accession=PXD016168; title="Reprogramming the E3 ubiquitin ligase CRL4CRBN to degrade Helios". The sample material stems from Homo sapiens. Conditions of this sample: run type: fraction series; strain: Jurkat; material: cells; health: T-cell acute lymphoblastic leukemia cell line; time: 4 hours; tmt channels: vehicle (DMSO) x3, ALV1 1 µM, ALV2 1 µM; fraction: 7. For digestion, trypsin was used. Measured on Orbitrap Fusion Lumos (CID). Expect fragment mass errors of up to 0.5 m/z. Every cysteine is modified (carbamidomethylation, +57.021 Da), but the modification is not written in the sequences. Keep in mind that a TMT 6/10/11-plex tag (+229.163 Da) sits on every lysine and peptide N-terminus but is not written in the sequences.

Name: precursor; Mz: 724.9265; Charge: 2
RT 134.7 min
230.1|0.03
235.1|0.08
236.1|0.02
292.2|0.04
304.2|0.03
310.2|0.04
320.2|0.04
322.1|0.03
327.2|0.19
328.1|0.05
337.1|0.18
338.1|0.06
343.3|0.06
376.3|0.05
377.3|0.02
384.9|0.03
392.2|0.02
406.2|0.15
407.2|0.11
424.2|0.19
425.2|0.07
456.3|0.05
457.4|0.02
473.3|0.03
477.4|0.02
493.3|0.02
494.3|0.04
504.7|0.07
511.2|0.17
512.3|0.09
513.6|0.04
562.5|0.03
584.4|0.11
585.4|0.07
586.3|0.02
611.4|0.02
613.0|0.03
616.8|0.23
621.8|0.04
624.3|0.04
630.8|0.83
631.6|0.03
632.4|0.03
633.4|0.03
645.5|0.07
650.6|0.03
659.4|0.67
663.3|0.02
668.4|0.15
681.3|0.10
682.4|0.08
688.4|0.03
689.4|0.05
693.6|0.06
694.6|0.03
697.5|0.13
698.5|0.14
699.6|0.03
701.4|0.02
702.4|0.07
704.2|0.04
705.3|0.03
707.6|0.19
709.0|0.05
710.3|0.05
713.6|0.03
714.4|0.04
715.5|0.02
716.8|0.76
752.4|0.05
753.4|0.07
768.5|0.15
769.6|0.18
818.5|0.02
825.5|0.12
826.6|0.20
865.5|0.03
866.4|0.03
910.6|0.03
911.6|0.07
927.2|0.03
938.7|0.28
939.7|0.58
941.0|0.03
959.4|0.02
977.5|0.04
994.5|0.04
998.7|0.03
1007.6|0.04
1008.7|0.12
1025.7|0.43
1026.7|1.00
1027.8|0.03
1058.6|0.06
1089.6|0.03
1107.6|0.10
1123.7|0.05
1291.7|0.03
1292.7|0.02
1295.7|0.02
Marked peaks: 327.2 y3; 424.2 y4; 511.2 y5; 624.3 y6; 681.3 y7; 752.4 y8; 865.5 y9; 343.3 b1; 456.3 b2; 584.4 b3; 697.5 b4; 768.5 b5; 825.5 b6; 938.7 b7; 1025.7 b8; 630.8 b10++; 310.2 y3-NH3; 406.2 y4-H2O; 493.3 y5-H2O; 494.3 y5-NH3; 663.3 y7-H2O; 1089.6 y11-NH3; 1007.6 b8-H2O; 1008.7 b8-NH3; 716.8 precursor-NH3++; 425.2 y4 isotope; 457.4 b2 isotope
Ranked matches: {"LLQIAGISPHGN": "99%"}
Mods: only the fixed ones | Formula: C62[13C]4H110N17[15N]O18 | Calculated monoisotopic mass: 1447.8350 Da | Intensity explained: 41% | Bonds covered: 10 of 11 | Precursor neutral mass: 1447.838 Da | Termini: one end was not made by the enzyme | Stretches of unproven order: G11-N12